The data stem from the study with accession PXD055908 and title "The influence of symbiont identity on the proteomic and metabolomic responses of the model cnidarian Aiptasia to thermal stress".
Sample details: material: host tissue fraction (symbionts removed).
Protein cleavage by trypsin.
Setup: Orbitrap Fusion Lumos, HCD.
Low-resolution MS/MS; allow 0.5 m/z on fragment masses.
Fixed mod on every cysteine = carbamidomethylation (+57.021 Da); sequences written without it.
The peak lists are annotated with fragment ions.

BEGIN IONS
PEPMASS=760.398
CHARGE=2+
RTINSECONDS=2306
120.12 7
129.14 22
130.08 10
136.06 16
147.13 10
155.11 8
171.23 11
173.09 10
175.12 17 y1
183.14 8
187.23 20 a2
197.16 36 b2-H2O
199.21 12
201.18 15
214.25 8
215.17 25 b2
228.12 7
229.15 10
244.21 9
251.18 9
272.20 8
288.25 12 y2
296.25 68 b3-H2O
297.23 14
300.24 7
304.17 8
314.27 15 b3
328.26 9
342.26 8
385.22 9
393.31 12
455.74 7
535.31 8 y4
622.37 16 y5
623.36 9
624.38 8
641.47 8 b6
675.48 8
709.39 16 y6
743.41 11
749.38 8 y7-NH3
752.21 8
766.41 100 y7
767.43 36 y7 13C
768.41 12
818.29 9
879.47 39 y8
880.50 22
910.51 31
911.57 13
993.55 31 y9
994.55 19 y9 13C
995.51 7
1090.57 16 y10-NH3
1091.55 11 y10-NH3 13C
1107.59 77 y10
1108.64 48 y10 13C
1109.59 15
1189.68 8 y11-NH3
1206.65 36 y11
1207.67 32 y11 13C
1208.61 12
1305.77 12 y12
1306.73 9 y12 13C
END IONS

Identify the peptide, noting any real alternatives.
1. ITVVNNLGSSSCLR - near certain

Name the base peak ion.
m/z 766.41 represents y7, namely the last 7 residues (GSSSCLR), charge 1+.

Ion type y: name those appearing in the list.
y1, y2, y4, y5, y6, y7, y8, y9, y10, y11 and y12.

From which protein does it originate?
Uncharacterized protein (A0A913YL29), residues 165 to 178.